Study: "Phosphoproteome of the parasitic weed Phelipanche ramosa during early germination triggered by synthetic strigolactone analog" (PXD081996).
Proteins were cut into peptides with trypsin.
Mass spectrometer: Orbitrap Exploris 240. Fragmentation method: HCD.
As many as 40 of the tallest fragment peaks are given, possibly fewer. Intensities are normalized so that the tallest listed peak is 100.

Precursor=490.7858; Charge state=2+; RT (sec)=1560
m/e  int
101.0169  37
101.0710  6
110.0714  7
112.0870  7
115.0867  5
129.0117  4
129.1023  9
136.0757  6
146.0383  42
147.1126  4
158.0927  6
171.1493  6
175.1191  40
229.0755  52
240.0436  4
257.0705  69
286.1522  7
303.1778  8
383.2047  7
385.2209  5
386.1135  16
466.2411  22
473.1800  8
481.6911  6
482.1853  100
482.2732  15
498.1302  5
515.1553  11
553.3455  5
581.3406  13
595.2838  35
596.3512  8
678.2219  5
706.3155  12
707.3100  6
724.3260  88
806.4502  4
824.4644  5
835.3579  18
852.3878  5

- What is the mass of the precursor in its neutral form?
  979.557 Da; that is (m/z − 1.00728) times 2.

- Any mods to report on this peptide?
  No modifications to list.

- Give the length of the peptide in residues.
  Peptide length = 8 residues.

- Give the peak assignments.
  y1 +R at 175.1191, y2 +Q at 303.1778, y5 +PVP at 596.3512, y7 +VE at 824.4644, b3 +RVE at 385.2209, b4 +P at 482.2732, b5 +V at 581.3406, b7 +PQ at 806.4502, y1-NH3 at 158.0927, y2-NH3 at 286.1522, y3-NH3 at 383.2047, a5 at 553.3455, immonium Q at 101.0710, immonium R-NH3 at 112.0870

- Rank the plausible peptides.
  RVEPVPQR
How sure: 0.99

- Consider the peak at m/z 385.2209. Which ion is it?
  The peak at m/z 385.2209 is b3: the first 3 residues (RVE), charge 1+.